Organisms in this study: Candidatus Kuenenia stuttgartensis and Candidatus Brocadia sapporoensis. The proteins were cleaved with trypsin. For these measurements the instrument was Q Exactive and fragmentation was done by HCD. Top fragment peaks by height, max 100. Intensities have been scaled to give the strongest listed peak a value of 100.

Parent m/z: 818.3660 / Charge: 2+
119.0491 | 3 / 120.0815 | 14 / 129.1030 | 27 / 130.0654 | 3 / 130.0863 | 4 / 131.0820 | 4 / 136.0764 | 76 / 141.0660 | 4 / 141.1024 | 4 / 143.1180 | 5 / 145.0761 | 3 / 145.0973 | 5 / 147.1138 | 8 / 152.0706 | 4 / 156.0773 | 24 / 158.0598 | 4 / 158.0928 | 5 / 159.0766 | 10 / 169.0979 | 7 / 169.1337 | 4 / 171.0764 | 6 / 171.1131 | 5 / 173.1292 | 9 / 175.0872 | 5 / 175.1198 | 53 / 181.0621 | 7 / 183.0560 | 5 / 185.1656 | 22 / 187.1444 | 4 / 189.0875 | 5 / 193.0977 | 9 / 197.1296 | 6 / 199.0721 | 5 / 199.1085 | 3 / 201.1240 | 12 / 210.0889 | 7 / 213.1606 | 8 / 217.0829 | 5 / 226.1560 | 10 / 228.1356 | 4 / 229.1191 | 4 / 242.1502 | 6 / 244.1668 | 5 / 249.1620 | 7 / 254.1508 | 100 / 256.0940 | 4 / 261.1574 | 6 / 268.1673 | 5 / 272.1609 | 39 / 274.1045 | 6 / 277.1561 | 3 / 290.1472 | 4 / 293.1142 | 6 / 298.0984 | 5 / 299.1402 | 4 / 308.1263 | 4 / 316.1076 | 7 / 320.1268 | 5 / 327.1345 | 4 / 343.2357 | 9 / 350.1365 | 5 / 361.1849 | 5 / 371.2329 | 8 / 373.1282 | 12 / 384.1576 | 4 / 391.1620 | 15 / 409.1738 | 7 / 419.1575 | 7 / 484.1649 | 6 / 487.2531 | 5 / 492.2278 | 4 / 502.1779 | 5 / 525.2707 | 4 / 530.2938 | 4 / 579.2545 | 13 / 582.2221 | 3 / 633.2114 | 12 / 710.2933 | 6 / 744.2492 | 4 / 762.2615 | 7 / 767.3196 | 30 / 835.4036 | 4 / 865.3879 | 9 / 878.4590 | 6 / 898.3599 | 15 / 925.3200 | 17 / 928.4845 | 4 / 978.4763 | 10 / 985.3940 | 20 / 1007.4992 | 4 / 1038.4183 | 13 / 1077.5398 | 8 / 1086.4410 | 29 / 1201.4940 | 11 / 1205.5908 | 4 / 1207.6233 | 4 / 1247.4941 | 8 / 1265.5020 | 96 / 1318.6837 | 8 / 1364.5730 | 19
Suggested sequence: ASIVYTSM[+15.9949]GMSMADR
Reliability: 0.99
Molecular formula: C66H110N18O24S3
Monoisotopic mass: 1634.7102 Da
Bond coverage: 10 of 14
Observed mass: 1634.717 Da
Order taken from the database: A1-S2, Y5-M8
Annotated peaks: 131.0820 -> a2, 136.0764 -> immonium Y, 141.0660 -> b2-H2O, 158.0928 -> y1-NH3, 159.0766 -> b2, 171.0764 -> TS-H2O internal, 173.1292 -> SI-CO internal, 175.1198 -> y1, 185.1656 -> IV-CO internal, 189.0875 -> TS internal, 201.1240 -> SI internal, 213.1606 -> IV internal, 244.1668 -> a3, 254.1508 -> b3-H2O, 272.1609 -> b3, 290.1472 -> y2, 343.2357 -> a4, 361.1849 -> y3, 371.2329 -> b4, 384.1576 -> y7 2+, 492.2278 -> y4, 579.2545 -> y5, 710.2933 -> y6, 767.3196 -> y7, 1247.4941 -> y11-H2O, 1265.5020 -> y11, 1364.5730 -> y12
Further peaks fit a co-eluting peptide: ESGYYIYEMEGC[+57.0215]H, 2+, precursor 819.32. Ions: 156.0773 -> y1, 217.0829 -> b2, 274.1045 -> b3, 316.1076 -> y2, 373.1282 -> y3, 633.2114 -> y5, 762.2615 -> y6, 925.3200 -> y7